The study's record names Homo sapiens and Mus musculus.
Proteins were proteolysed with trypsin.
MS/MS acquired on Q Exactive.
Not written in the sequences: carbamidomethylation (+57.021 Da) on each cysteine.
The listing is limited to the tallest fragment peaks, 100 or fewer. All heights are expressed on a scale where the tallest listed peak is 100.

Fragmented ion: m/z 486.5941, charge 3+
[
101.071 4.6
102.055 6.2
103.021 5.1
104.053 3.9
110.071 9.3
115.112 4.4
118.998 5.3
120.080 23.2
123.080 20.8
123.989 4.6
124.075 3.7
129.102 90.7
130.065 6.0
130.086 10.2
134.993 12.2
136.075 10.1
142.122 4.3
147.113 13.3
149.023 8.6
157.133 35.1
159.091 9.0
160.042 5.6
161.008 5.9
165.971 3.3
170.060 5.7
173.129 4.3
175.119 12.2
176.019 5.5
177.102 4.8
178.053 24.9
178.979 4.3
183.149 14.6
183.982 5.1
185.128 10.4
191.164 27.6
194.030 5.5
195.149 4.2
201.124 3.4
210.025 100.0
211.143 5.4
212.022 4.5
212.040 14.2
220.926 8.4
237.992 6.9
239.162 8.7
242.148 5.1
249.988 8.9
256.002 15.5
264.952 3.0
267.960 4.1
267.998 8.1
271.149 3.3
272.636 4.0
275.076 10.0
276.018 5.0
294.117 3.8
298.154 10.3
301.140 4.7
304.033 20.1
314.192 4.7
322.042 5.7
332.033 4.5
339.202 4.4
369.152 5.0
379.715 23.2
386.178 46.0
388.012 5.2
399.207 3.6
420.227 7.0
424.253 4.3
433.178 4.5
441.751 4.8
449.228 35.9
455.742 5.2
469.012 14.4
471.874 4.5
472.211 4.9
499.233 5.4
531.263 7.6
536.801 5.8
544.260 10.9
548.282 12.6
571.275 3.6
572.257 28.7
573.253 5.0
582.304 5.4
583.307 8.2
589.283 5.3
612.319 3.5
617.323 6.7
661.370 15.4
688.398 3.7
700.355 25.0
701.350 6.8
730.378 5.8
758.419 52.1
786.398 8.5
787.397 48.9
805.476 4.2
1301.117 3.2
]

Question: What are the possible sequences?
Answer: NRDWKPLQCLK, probability 99%

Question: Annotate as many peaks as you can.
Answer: 101.071: immonium Q | 129.102: y1-H2O | 130.086: y1-NH3 | 147.113: y1 | 159.091: immonium W | 271.149: b2 | 339.202: int. PLQ | 369.152: b3-NH3 | 379.715: y6^2+ | 386.178: b3 | 399.207: b6^2+ | 420.227: y3 | 455.742: b7^2+ | 499.233: int. PLQC | 531.263: y4-NH3 | 536.801: y8^2+ | 544.260: a4 | 548.282: y4 | 572.257: b4 | 612.319: int. PLQCL | 661.370: y5 | 700.355: b5 | 758.419: y6

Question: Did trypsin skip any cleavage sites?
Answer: The count is 1, after R2.

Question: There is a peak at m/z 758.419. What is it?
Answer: The peak at m/z 758.419 comes from y6, that is, the last 6 residues (PLQCLK), charge 1+.